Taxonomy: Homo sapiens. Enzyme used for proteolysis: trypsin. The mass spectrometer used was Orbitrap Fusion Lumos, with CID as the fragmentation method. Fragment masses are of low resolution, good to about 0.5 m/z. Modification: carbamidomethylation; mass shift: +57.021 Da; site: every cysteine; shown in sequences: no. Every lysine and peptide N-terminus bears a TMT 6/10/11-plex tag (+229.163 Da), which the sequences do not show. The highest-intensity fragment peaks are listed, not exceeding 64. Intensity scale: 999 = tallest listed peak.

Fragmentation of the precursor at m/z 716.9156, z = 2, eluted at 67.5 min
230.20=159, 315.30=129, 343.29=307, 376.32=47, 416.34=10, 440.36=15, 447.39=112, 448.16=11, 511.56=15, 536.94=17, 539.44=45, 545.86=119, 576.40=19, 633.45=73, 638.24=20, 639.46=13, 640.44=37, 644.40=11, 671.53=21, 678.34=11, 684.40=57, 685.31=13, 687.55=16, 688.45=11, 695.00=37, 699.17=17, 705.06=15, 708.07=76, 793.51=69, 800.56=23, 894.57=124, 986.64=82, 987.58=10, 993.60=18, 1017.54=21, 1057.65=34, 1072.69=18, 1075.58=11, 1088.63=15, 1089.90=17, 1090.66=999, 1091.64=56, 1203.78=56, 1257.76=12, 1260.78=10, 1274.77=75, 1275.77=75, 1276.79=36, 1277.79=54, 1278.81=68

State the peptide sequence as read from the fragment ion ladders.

The precursor is at m/z 716.9156, its charge is 2+, and its neutral mass is 1431.817 Da.

We read the y series from the C-terminus, starting from water plus a proton (19.018):
y1 376.32: +357.30 = K(+229.16)
y2 447.39: +71.07 = A
y3 576.40: +129.01 = E
y4 633.45: +57.05 = G
y5 793.51: +160.06 = C(+57.02)
y6 894.57: +101.06 = T
y8 1090.66: +196.09 = a gap that fits P + V (order open)
Last y ion to whole peptide (MH+): 342.16 = L/I with the terminal +229.16

b ions in order from the N-terminus, measured from a proton (1.007):
b1 343.29: +342.28 = L/I with the terminal +229.16
b3 539.44: +196.15 = a gap that fits P + V (order open)
b4 640.44: +101.00 = T
b5 800.56: +160.12 = C(+57.02)
b? 986.64: +186.08 = a gap that fits W, or A + D, or E + G, or S + V (order open)
b? 1057.65: +71.01 = A
What is left from the last b ion to MH+ less water: 357.16 = K(+229.16)

Together the steps give L{196.15}TCGEAK, with each open stretch written as its mass. L is written for L/I.

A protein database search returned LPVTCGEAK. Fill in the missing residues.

PV accounts for the 196.15 gap (calc. 196.121).
Peptide mass: 1431.816 Da (calculated).

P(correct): 0.99
Peaks accounted for: [(315.30, "a(1)"), (343.29, "b(1)"), (376.32, "y(1)"), (447.39, "y(2)"), (539.44, "b(3)"), (545.86, "y(8)²⁺"), (576.40, "y(3)"), (633.45, "y(4)"), (640.44, "b(4)"), (708.07, "parent-H2O²⁺"), (793.51, "y(5)"), (800.56, "b(5)"), (894.57, "y(6)"), (986.64, "b(7)"), (987.58, "b(7) M+1"), (1057.65, "b(8)"), (1090.66, "y(8)"), (1091.64, "y(8) M+1")]